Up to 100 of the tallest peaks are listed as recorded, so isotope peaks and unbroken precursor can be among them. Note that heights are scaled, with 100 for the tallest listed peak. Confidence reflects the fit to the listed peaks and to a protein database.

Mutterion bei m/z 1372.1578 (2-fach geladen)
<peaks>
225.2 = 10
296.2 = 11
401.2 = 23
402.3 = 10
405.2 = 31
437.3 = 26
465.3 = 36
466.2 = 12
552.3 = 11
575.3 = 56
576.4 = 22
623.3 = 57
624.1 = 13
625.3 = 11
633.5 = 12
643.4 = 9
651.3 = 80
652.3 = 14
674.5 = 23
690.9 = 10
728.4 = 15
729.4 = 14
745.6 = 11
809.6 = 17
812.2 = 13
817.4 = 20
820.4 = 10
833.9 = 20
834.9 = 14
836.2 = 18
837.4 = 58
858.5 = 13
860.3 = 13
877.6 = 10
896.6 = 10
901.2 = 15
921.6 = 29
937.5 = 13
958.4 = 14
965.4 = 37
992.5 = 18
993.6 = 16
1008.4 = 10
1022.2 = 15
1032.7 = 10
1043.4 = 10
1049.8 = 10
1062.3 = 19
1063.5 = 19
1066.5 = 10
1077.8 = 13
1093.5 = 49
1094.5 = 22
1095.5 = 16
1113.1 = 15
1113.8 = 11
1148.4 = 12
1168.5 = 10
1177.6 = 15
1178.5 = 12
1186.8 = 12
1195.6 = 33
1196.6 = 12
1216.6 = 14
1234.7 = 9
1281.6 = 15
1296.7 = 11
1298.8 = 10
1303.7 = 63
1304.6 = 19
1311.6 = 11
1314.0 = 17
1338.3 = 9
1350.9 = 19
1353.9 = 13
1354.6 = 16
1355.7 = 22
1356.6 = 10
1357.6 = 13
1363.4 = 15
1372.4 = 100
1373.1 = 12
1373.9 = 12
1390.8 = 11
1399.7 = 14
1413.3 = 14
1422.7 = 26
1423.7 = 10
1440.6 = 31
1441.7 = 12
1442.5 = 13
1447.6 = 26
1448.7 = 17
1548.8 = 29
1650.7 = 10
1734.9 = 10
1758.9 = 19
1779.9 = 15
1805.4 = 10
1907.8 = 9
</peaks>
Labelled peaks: y4 (405.2), a4 (437.3), b4 (465.3), b4 iso1 (466.2), y6 (575.3), y6 iso1 (576.4), a5 (623.3), b5-H2O (633.5), b5 (651.3), b5 iso1 (652.3), y7 (674.5), a6 (809.6), b6 (837.4), y9 (921.6), a7 (937.5), b7 (965.4), y10 (992.5), b8 (1066.5), y11 (1093.5), y11 iso1 (1094.5), b9-H2O (1177.6), b9 (1195.6), b9 iso1 (1196.6), b10 (1296.7), y13 (1303.7), y13 iso1 (1304.6), b11 (1353.9), precursor-H2O++ (1363.4), y14 (1390.8), b12-H2O (1422.7), b12-H2O iso1 (1423.7), b12 (1440.6), b12 iso1 (1441.7), y15 (1447.6), y15 iso1 (1448.7), y16 (1548.8), b14 (1650.7), b15-NH3 (1734.9)
Ranking:
  VLDHWWQTETGSPITASC(+57.02)VGLGNSK (near certain)
Modified residues: carbamidomethylation on C18
Elemental formula: C120H183N33O39S
Error: -2.2 ppm
Share of listed intensity explained: 52%
Bond coverage: 15 of 24
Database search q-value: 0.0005
Species: Homo sapiens
Measured neutral mass: 2742.301 Da

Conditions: Sample source (organism): Homo sapiens. Proteolytic enzyme: trypsin. Instrument = Orbitrap Fusion; fragmentation = HCD. MS2 resolution: low (0.5 m/z tolerance).